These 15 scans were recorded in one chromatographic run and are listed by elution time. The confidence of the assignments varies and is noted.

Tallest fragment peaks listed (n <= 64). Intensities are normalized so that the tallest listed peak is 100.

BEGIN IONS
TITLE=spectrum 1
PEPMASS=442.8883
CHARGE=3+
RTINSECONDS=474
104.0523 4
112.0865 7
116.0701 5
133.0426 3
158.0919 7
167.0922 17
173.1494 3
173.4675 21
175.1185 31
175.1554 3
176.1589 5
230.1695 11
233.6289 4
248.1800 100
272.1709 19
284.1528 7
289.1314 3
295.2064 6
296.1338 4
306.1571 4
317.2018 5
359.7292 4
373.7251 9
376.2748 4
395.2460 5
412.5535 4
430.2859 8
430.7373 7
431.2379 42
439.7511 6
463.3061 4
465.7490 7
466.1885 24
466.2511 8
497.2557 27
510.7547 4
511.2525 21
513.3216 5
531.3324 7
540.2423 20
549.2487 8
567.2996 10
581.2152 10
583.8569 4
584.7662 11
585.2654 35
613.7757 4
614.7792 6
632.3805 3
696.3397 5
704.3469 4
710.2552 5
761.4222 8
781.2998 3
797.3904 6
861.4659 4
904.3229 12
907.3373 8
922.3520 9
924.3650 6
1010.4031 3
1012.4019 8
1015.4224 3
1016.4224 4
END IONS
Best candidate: no confident match

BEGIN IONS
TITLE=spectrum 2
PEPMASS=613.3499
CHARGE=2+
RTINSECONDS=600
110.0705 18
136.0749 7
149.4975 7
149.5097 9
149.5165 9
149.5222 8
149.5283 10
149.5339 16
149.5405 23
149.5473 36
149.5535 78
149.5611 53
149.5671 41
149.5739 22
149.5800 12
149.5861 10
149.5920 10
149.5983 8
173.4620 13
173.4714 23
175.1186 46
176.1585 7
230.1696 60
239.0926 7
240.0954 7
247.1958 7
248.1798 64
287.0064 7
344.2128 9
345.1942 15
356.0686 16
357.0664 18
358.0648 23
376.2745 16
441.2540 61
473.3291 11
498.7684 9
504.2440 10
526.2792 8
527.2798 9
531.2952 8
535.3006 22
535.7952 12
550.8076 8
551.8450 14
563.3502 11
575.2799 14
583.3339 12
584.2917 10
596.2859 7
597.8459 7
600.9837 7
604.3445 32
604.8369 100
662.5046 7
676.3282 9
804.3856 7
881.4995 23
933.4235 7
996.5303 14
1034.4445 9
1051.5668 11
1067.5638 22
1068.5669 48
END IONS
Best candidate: unidentified

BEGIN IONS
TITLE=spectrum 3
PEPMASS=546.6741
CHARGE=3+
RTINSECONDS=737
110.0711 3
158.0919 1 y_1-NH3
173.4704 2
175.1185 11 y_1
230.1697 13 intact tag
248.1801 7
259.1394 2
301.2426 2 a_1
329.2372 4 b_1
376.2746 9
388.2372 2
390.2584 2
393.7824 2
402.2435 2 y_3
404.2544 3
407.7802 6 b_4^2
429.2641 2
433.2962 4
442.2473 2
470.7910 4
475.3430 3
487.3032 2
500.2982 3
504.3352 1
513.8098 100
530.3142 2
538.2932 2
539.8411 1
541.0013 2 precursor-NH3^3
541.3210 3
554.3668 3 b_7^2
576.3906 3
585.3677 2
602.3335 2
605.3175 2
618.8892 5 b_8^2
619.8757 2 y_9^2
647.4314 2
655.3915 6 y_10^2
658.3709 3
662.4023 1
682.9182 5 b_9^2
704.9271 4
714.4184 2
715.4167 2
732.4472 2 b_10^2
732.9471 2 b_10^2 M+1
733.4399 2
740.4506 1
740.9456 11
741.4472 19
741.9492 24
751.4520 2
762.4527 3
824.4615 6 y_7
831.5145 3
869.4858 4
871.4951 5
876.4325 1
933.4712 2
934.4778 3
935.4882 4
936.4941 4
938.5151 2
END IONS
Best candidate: [TMT6plex]-VAGK[TMT6plex]PPVEQVR
Probability: 0.90
Alternatives: none in contention
Error: -1.6 ppm | Backbone bonds with an ion: 7 of 10

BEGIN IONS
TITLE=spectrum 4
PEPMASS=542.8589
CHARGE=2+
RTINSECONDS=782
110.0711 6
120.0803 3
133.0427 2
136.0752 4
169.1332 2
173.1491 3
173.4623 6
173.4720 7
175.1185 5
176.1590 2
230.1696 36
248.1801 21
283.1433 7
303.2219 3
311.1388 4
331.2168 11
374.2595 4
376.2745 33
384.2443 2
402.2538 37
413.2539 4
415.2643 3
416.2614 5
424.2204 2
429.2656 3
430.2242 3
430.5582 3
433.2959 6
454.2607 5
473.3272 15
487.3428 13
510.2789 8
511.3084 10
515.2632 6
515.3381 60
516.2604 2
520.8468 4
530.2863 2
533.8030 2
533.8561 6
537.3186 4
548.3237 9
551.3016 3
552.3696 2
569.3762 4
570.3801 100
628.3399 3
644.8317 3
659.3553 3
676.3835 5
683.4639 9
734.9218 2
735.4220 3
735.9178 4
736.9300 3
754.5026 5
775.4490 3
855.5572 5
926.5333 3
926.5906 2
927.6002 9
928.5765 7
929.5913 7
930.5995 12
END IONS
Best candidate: unassigned

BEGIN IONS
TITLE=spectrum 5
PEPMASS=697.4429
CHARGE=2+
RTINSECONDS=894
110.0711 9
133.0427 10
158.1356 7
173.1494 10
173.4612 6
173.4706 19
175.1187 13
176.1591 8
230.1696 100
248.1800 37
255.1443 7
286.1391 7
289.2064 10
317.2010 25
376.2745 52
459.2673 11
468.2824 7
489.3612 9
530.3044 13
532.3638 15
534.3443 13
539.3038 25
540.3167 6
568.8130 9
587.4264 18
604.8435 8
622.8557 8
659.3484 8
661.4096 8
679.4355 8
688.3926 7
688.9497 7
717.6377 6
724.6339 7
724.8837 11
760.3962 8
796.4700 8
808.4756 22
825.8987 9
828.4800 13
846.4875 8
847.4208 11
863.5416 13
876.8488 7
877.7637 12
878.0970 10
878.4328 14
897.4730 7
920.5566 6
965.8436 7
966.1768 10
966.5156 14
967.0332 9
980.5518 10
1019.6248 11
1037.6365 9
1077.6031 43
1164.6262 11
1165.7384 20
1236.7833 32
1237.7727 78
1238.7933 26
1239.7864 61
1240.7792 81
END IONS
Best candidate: no peptide assigned

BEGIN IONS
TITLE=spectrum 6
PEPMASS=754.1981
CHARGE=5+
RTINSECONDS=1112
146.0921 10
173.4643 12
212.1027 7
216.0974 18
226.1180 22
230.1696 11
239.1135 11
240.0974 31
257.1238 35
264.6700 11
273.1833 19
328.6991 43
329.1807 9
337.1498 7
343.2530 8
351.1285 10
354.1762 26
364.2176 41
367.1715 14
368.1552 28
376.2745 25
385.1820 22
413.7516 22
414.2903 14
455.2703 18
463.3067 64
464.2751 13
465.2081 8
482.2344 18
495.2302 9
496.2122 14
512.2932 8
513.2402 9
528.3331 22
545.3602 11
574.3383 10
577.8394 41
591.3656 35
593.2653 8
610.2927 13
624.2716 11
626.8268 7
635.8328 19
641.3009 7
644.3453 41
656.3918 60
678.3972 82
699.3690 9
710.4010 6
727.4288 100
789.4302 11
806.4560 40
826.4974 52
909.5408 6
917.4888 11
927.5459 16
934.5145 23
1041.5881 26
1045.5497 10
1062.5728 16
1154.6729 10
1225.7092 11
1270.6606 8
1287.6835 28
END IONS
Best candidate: not identified

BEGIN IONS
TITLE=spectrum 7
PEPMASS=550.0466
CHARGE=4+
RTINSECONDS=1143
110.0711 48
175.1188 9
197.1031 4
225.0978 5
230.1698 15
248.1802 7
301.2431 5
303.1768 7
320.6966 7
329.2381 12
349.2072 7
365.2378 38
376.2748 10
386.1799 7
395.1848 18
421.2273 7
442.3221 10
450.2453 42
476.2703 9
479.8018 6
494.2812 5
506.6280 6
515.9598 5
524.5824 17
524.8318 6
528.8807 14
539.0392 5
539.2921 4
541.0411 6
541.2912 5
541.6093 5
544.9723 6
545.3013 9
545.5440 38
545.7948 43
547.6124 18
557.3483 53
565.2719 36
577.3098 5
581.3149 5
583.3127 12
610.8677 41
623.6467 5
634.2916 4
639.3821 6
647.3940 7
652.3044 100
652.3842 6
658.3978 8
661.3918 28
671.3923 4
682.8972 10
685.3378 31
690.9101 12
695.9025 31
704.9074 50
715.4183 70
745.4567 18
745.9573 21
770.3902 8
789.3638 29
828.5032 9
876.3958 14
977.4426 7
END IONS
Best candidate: none found

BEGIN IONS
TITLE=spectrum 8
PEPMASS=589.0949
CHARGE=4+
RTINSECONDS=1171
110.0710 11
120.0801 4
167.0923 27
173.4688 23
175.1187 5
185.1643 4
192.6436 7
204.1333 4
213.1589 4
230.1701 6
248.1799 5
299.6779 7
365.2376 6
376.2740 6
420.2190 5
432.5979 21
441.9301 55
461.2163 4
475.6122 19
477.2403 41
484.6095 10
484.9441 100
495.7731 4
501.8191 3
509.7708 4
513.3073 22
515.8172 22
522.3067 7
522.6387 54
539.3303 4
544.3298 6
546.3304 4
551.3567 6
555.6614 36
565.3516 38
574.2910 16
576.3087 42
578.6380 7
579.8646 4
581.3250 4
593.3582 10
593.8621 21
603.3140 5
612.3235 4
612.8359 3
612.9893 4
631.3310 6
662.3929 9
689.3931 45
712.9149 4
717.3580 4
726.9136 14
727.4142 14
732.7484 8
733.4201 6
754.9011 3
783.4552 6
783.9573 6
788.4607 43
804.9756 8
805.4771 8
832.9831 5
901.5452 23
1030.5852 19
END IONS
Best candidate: unidentified

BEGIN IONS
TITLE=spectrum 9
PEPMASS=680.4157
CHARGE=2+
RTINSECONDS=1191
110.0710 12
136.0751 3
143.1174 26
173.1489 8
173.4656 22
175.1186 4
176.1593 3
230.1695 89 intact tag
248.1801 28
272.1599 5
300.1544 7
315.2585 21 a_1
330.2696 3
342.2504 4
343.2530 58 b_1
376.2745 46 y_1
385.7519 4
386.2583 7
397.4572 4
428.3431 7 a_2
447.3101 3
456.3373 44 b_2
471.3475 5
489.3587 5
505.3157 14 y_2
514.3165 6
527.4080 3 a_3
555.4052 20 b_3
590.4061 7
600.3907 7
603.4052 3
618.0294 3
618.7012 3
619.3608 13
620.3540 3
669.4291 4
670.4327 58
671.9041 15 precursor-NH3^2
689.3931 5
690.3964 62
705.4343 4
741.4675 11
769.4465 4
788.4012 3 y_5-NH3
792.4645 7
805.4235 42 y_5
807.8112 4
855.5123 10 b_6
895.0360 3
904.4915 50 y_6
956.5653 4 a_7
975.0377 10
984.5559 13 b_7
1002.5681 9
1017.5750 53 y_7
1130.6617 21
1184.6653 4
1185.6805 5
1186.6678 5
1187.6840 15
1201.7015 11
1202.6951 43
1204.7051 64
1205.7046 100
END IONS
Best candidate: [TMT6plex]-LLVENGEK[TMT6plex]
Probability: 0.45
Alternatives: [TMT6plex]-LLVEGNEK[TMT6plex] (confidence 0.15)
These differ by one swap of neighbours.

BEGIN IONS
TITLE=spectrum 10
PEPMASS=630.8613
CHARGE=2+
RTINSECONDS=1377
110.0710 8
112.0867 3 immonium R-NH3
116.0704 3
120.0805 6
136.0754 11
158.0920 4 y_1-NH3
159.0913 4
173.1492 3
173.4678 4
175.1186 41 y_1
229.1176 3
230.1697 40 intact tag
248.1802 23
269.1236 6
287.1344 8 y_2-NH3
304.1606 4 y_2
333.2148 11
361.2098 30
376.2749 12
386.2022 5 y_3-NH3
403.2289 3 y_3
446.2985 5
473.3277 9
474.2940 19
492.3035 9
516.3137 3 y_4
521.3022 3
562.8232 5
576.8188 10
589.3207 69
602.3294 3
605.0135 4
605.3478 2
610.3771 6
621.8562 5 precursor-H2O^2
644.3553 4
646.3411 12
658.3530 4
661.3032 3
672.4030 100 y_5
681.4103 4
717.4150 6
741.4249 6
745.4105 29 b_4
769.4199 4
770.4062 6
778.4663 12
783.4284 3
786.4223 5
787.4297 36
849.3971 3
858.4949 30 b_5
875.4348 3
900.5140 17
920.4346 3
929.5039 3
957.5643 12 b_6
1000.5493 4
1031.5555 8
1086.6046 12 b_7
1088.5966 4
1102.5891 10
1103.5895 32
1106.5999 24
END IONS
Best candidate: [TMT6plex]-ETERLVER
Probability: 0.45
Alternatives: none in contention

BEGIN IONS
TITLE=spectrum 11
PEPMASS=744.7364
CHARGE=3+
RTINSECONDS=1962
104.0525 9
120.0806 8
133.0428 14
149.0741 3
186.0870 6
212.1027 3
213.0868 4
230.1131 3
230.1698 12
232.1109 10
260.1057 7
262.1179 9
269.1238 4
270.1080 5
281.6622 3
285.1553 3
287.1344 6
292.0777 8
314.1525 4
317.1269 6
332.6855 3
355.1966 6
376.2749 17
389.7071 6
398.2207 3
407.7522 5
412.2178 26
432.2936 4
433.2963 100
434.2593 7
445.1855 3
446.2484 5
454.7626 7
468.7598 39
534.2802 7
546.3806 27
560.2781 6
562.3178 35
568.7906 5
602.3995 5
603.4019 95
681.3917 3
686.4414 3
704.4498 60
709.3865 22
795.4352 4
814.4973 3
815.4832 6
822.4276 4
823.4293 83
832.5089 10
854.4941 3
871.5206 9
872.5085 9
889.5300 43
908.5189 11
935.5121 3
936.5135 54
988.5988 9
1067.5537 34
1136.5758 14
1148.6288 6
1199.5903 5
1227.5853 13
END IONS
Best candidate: no peptide assigned

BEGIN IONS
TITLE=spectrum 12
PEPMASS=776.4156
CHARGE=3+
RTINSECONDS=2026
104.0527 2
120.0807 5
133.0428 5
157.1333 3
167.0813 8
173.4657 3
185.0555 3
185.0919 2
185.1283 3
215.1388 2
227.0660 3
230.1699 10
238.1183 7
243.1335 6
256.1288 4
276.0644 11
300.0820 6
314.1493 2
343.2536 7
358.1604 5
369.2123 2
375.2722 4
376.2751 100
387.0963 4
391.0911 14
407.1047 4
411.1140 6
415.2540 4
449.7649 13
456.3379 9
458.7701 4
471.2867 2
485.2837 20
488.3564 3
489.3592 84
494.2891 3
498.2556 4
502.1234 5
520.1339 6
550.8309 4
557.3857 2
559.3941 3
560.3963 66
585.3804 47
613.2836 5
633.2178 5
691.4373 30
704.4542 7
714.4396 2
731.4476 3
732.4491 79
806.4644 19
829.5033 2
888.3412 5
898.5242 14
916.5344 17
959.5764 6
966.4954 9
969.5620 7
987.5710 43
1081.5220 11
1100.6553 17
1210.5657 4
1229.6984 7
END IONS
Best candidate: no peptide assigned

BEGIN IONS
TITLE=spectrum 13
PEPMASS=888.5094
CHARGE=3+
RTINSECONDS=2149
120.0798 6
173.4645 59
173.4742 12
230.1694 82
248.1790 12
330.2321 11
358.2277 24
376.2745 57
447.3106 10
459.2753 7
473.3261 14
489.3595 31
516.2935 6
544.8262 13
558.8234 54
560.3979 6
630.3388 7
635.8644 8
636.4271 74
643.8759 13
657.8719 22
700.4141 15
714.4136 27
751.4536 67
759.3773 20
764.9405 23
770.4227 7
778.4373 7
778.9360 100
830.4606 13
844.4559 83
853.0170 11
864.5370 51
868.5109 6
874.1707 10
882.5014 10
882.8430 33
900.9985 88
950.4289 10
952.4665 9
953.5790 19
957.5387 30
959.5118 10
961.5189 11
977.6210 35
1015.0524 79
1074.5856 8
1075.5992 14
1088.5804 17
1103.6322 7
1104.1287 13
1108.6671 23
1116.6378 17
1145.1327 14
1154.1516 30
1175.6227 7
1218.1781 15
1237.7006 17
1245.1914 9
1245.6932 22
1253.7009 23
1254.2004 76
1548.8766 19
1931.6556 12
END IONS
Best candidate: no confident match
A peptide near this m/z would explain some peaks: [TMT6plex]-QTGNEK[TMT6plex]PTLEMLLDFLK[TMT6plex], 3+, precursor 888.84. Ions: y_1 376.2745, b_2 459.2753, y_2 489.3595, b_4 630.3388, y_3 636.4271, y_4 751.4536, y_5 864.5370, y_6 977.6210, y_7 1108.6671, b_6 1116.6378, y_8 1237.7006

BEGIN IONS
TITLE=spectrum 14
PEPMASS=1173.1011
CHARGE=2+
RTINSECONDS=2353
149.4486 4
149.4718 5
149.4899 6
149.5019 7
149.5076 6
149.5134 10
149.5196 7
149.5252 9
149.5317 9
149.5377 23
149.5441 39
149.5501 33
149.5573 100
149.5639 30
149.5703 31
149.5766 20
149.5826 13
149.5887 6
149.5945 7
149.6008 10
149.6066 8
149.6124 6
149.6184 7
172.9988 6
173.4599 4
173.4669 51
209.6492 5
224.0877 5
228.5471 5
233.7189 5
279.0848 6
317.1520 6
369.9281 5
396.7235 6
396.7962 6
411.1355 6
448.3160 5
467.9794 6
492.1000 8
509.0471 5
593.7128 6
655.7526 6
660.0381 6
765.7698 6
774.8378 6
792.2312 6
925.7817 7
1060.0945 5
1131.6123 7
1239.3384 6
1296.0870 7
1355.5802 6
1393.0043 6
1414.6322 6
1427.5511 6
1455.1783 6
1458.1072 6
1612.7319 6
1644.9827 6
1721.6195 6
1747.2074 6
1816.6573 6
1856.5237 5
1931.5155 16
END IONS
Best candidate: no reliable match

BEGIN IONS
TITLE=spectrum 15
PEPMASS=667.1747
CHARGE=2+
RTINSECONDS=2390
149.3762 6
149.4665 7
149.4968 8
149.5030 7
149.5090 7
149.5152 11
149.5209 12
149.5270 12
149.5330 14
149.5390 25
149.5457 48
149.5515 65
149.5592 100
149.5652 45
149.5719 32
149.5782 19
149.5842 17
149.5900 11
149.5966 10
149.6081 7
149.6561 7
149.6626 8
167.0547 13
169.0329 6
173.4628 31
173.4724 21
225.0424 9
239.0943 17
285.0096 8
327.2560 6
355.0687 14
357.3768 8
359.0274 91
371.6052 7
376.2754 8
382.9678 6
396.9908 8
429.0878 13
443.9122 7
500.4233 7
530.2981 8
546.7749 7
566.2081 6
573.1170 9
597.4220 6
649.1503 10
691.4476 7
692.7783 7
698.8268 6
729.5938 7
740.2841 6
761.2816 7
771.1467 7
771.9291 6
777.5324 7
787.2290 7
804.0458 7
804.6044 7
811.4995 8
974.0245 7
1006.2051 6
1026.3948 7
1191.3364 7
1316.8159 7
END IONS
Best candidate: unassigned

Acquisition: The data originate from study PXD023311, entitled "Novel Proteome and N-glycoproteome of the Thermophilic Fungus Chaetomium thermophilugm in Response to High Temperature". The sample was prepared from Thermochaetoides thermophila. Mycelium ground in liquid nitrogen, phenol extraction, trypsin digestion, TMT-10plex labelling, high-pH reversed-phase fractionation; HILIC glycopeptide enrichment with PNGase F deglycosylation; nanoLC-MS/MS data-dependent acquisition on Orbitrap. Experimental condition: strain: CGMCC 3.17990; material: mycelium; medium: CCM medium; time: 3 days growth; temperature: 30, 50 and 55 °C mixed in one TMT set; fraction: 16. Proteins were subjected to digestion with trypsin. Spectra were acquired by HCD fragmentation; the instrument was Q Exactive Plus.